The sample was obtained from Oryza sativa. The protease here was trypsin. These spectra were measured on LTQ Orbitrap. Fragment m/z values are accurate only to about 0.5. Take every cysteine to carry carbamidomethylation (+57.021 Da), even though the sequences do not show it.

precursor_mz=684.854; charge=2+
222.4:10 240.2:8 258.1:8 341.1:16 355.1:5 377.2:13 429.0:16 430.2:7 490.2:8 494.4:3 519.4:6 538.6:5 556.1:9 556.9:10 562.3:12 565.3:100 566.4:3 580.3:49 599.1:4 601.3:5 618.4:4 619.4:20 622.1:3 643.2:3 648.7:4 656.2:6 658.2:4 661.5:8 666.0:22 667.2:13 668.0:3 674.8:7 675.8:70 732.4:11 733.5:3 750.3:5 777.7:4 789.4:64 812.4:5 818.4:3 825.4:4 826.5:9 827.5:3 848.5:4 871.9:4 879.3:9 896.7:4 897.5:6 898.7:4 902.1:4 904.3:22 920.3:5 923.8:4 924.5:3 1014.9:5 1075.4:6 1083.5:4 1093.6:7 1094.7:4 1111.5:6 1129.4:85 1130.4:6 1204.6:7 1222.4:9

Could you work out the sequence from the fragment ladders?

Since the precursor at m/z 684.854 has charge 2+, its neutral mass is 1367.693 Da.

y series | from C-terminus | start H2O + H+ (19.018):
y(n) 377.2: +358.2 = a gap that this step does not resolve
y(n) 490.2: +113.0 = L/I
y(n) 619.4: +129.2 = E
y(n) 732.4: +113.0 = L/I
y(n) 789.4: +57.0 = G
y(n) 904.3: +114.9 = D
y(n) 1129.4: +225.1 = a gap that may be K/Q + P (this step gives no order)
Whole peptide (MH+) minus the last y ion: 239.3 = a gap that this step does not resolve

Reading the b ions from the N-terminus, with a proton (1.007) as the start:
b(n) 240.2: +239.2 = a gap that this step does not resolve
b(n) 580.3: +340.1 = a gap that this step does not resolve
b(n) 750.3: +170.0 = a gap that may be A + V, or G + L/I (this step gives no order)
b(n) 879.3: +129.0 = E
b(n) 1093.6: +214.3 = a gap that may be D + V, or L/I + T (this step gives no order)
b(n) 1222.4: +128.8 = E
(MH+ - H2O) less the final b ion: 128.3 = K/Q

From b 1093.6, y 377.2 and the neutral mass: 101.1 = T

So far the sequence reads [239.2 Da][225.1 Da]DGLELTE(K/Q), with masses in place of the unread parts. Mass does not tell L from I, so L stands for either.

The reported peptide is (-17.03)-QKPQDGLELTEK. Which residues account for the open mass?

Gap 239.2 -> (-17.03)-QK (239.127)
Gap 225.1 -> PQ (225.111)
Total: 1367.693 Da calculated, 1367.693 Da from the precursor.

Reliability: confident
Matched peaks:
b2 240.2
y2-H2O 258.1
y3 377.2
y4 490.2
y10-H2O^2+ 556.1
b5-H2O 562.3
y10^2+ 565.3
b5 580.3
y5-H2O 601.3
y5 619.4
parent-H2O^2+ 675.8
y6 732.4
y6 isotope 733.5
b7 750.3
y7 789.4
b8 879.3
y8 904.3
b10-H2O 1075.4
b10 1093.6
b10 isotope 1094.7
y10-H2O 1111.5
y10 1129.4
y10 isotope 1130.4
b11-H2O 1204.6
b11 1222.4